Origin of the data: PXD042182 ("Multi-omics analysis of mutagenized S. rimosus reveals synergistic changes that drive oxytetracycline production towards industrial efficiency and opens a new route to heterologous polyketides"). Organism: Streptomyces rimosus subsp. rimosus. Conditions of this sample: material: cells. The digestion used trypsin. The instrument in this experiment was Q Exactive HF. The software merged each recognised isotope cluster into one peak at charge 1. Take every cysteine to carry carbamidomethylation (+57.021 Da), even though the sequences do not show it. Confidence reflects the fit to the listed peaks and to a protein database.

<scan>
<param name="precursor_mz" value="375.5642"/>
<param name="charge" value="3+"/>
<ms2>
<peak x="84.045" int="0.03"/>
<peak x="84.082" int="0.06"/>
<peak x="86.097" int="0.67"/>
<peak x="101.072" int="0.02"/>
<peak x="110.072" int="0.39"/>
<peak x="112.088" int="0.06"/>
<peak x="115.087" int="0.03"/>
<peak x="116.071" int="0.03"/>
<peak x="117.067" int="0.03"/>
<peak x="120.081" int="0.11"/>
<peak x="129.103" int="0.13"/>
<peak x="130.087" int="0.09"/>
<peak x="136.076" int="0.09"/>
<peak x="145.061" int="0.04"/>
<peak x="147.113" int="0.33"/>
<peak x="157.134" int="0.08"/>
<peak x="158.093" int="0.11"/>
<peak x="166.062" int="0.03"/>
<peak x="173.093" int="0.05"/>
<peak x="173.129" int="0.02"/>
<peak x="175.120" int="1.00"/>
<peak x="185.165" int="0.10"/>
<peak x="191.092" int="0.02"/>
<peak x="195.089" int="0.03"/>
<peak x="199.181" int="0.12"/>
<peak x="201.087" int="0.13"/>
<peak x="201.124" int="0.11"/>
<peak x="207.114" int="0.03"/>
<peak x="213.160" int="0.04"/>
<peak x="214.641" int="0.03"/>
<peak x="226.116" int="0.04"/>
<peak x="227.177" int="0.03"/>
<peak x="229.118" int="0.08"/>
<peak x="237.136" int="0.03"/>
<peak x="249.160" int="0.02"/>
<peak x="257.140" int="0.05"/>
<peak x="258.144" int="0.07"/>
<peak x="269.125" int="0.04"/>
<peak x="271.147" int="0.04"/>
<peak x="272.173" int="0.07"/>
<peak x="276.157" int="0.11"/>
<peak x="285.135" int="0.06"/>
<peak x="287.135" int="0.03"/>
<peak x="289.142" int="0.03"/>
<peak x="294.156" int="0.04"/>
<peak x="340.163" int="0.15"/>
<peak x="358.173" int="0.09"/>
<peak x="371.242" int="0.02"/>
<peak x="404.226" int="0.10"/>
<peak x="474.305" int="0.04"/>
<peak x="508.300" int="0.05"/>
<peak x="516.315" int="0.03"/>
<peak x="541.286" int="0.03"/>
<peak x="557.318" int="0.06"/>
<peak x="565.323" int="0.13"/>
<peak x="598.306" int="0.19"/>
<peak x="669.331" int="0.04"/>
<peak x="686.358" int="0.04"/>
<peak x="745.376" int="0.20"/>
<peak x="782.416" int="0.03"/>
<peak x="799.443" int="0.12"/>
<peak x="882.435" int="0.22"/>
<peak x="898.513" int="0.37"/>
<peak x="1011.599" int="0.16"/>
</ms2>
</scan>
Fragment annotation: 84.045: immonium E-H2O, 86.097: immonium L/I, 112.088: immonium R-NH3, 158.093: y1-NH3, 175.120: y1, 185.165: int LV-CO, 199.181: a2, 213.160: int LV, 214.641: y3^2+, 227.177: b2, 272.173: y2, 557.318: y4, 669.331: y5-NH3, 686.358: y5, 782.416: y6-NH3, 799.443: y6, 898.513: y7, 1011.599: y8
Sequence: LLVIEERPR
Assignment confidence: confident, 99%
Molecular formula: C50H89N15O14
Monoisotopic mass: 1123.6713 Da
Precursor error: -0.5 ppm
Share of listed intensity explained: 45%
Bonds covered: 8 of 8
Source protein: histidine kinase (barA1, A0ABY3YRU7)
Position in protein: 1150-1158